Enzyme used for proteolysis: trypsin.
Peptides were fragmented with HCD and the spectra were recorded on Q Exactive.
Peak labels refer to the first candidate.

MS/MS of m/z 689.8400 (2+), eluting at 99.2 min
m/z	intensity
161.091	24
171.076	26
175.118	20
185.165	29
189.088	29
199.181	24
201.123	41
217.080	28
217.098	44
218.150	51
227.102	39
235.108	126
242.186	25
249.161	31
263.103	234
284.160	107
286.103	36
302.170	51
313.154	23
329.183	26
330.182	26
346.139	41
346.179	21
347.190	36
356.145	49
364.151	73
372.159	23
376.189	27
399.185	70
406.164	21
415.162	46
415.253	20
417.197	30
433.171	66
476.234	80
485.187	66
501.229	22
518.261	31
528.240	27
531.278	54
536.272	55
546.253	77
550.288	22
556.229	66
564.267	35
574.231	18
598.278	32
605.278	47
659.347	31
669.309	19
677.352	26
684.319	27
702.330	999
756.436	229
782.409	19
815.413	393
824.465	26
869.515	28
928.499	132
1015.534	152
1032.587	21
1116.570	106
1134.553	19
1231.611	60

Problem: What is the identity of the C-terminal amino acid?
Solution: K = lysine.

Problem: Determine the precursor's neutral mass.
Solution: By the relation M = (m/z − 1.00728) × 2, M is 1377.665 Da.

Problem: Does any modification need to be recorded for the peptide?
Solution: None.

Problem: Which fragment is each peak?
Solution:
m/z 702.330: y6
m/z 815.413: y7
m/z 263.103: b2
m/z 1015.534: y9
m/z 928.499: y8
m/z 235.108: a2
m/z 284.160: int(TSL-H2O)
m/z 1116.570: y10
m/z 476.234: y4
m/z 546.253: b5-H2O
m/z 364.151: b3
m/z 433.171: b4-H2O
m/z 485.187: int(PEEE)
m/z 556.229: int(PEEEA)
m/z 1231.611: y11
m/z 536.272: a5
m/z 302.170: int(TSL)
m/z 218.150: y2
m/z 356.145: int(PEE)
m/z 605.278: y5
m/z 346.139: b3-H2O
m/z 201.123: y2-NH3
m/z 227.102: int(PE)
m/z 347.190: y3
m/z 564.267: b5
m/z 417.197: int(DTSL)
m/z 189.088: int(TS)
m/z 217.080: int(DT)
m/z 684.319: y6-H2O
m/z 171.076: int(TS-H2O)
m/z 677.352: b6
m/z 329.183: y3-H2O
m/z 161.091: int(TS-CO)
m/z 415.253: int(TSLL)

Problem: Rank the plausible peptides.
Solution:
1) FDTSLLPEEEAK (confidence 99%)

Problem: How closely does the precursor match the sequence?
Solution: The calculated m/z equals 689.8405; accordingly, the error equals -0.7 ppm.

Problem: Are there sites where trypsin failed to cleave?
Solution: Zero.

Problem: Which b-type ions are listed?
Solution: b2, b3, b5 and b6.

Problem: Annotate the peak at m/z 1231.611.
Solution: The identity of the m/z 1231.611 peak is y11: the last 11 residues (DTSLLPEEEAK), charge 1+.